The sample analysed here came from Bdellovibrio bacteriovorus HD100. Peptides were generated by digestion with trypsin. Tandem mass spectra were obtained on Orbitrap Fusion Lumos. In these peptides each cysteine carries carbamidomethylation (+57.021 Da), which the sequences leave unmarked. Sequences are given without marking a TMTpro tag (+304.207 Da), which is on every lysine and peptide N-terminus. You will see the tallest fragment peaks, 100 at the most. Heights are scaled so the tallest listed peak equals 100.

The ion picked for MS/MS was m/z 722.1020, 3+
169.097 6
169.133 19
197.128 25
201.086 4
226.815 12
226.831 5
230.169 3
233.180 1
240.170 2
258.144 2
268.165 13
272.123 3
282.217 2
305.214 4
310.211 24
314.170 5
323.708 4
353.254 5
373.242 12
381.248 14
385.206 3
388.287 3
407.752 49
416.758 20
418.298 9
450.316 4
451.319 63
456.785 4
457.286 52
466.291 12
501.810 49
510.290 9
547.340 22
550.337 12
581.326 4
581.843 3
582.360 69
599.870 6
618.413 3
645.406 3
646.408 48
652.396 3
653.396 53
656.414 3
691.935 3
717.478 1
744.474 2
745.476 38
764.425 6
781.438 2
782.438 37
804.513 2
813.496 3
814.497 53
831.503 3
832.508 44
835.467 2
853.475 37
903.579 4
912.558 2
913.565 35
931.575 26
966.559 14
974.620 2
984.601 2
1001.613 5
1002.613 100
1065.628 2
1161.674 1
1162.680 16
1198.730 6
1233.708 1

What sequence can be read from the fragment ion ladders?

The neutral mass is 2163.284 Da for the 3+ precursor at m/z 722.1020.

y series (read from the C-terminus; start 19.018, water plus a proton):
y1 451.319: +432.301 = K(+304.21)
y2 582.360: +131.041 = M
y3 653.396: +71.036 = A
y4 782.438: +129.042 = E
y5 853.475: +71.037 = A
y6 966.559: +113.084 = L/I
y7 1065.628: +99.069 = V
y8 1162.680: +97.052 = P
y9 1233.708: +71.028 = A
Interval from the last y ion to the full peptide (MH+): 930.58 = a gap, not read here

b ladder, read from the N-terminal end, beginning with a proton (1.007):
b1 418.298: +417.291 = L/I with the terminal +304.21
b2 547.340: +129.042 = E
b3 646.408: +99.068 = V
b4 745.476: +99.068 = V
b5 832.508: +87.032 = S
b6 931.575: +99.067 = V
b7 1002.613: +71.038 = A
b9 1198.730: +196.117 = a gap that may be P + V (this step gives no order)

It matches IEVVSVAPVLAEAMK, which is 2163.283 Da by calculation. The ladders do not distinguish L from I.

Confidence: very high, 99%
Peak assignments:
169.10	internal-AP
169.13	internal-PV-CO
197.13	internal-PV
201.09	internal-AE
258.14	internal-SVA
268.17	internal-VAP
272.12	internal-AEA
305.21	whole tag
310.21	internal-PVL
314.17	internal-LAE
381.25	internal-APVL
385.21	internal-LAEA
418.30	b1
451.32	y1
510.29	internal-PVLAE
547.34	b2
581.33	internal-PVLAEA
581.84	y8++
582.36	y2
618.41	a3
646.41	b3
653.40	y3
717.48	a4
745.48	b4
764.43	y4-H2O
782.44	y4
804.51	a5
814.50	b5-H2O
832.51	b5
835.47	y5-H2O
853.48	y5
903.58	a6
913.57	b6-H2O
931.58	b6
966.56	y6
974.62	a7
984.60	b7-H2O
1002.61	b7
1065.63	y7
1162.68	y8
1198.73	b9
1233.71	y9